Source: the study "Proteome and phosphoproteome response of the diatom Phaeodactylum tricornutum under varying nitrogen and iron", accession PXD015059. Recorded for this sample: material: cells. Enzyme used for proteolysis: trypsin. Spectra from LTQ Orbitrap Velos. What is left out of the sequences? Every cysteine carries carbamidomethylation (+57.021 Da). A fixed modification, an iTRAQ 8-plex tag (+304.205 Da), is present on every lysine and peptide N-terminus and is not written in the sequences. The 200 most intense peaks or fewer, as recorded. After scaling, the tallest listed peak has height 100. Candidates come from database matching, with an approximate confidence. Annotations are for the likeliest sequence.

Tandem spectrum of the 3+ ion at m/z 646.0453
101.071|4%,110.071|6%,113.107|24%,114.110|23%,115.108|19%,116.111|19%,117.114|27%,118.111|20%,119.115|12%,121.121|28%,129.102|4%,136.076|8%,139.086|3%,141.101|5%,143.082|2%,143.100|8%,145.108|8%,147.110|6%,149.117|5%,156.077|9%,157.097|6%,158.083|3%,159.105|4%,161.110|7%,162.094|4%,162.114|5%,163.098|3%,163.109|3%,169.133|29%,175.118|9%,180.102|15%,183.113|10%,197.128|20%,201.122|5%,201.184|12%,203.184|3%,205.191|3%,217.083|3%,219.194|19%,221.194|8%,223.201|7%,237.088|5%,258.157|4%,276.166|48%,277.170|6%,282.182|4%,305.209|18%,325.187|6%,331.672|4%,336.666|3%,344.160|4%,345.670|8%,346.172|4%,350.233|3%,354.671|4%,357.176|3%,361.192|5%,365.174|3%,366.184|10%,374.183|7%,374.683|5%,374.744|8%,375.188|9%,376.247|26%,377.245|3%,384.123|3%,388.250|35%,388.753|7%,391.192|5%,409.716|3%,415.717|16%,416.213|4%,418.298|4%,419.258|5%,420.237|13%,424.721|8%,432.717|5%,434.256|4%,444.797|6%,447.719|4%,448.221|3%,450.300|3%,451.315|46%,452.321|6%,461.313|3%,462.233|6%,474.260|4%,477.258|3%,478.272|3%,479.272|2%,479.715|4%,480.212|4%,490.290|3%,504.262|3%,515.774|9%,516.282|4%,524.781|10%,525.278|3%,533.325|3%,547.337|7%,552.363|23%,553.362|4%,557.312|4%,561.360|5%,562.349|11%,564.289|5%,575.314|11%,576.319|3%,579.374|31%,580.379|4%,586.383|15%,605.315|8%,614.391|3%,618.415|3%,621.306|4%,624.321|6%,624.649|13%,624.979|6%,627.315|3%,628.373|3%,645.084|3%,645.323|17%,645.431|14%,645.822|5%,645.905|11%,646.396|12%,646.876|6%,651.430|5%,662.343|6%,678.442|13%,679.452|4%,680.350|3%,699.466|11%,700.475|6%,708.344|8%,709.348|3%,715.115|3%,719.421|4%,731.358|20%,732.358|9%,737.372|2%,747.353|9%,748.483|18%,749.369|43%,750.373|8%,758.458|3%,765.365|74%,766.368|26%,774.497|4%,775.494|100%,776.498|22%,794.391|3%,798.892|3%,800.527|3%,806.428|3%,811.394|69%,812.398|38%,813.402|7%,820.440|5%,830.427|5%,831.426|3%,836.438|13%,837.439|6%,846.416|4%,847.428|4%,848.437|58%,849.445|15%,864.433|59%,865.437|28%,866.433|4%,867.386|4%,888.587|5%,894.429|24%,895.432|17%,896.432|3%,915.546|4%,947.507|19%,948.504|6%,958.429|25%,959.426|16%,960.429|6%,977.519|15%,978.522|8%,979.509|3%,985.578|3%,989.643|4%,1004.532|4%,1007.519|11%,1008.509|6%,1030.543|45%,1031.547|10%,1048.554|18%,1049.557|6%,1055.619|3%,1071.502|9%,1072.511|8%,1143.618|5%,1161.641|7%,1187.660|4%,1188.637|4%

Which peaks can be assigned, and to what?
* 451.315 = y1 +K
* 579.374 = y2 +Q
* 678.442 = y3 +V
* 775.494 = y4 +P
* 388.250 = y4^2
* 888.587 = y5 +L
* 444.797 = y5^2
* 989.643 = y6 +T
* 419.258 = b1 +N
* 490.290 = b2 +A
* 605.315 = b3 +D
* 662.343 = b4 +G
* 749.369 = b5 +S
* 848.437 = b6 +V
* 947.507 = b7 +V
* 1048.554 = b8 +T
* 1161.641 = b9 +L
* 561.360 = y2-H2O
* 562.349 = y2-NH3
* 758.458 = y4-NH3
* 731.358 = b5-H2O
* 830.427 = b6-H2O
* 1030.543 = b8-H2O
* 1143.618 = b9-H2O
* 820.440 = a6
* 325.187 = internal-PVQ
* 101.071 = Imm-Q
* 305.209 = tag ion
* 113.107 = reporter
* 114.110 = reporter
* 115.108 = reporter
* 116.111 = reporter
* 117.114 = reporter
* 118.111 = reporter
* 119.115 = reporter
* 121.121 = reporter
* 388.753 = y4^2 isotope
* 452.321 = y1 isotope
* 580.379 = y2 isotope
* 732.358 = b5-H2O isotope
* 750.373 = b5 isotope
* 776.498 = y4 isotope
* 831.426 = b6-H2O isotope
* 849.445 = b6 isotope
* 948.504 = b7 isotope
* 1031.547 = b8-H2O isotope
* 1049.557 = b8 isotope

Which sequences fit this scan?
NADGSVVTLPVQK
Match confidence: 99%

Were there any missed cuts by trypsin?
There are none.